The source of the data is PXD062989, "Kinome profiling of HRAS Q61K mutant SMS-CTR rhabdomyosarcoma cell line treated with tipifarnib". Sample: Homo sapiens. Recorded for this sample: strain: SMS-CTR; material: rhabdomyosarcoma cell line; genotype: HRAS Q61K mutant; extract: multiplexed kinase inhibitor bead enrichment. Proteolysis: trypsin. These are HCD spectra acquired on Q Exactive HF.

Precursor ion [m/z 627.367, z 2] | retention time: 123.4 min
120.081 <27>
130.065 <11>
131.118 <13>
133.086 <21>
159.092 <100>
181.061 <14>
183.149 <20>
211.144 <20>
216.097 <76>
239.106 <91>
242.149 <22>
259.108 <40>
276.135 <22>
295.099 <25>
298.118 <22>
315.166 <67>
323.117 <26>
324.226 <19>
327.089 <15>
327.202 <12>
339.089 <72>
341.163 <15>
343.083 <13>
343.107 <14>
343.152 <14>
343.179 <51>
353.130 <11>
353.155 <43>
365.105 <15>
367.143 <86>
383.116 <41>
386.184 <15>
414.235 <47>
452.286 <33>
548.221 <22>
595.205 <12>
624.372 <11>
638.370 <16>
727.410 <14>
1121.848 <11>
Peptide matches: {"SQVVIPILQWA": 0.99}
Modified residues: none
Molecular formula: C60H96N14O15
Intensity explained: 36%
Bond coverage: 6 of 10
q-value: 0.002
Protein's organism: Homo sapiens
Observed mass: 1252.719 Da
Order not fixed by the main ion series: S1-Q2, I7-Q9, W10-A11
Fragment ions: 159.092 immonium W, 216.097 b2, 315.166 b3, 414.235 b4, 452.286 int. PILQ, 276.135 y2, 324.226 int. IPI, 638.370 int. PILQW, 386.184 y3-H2O, 727.410 y6, 327.202 int. QVV, 624.372 b6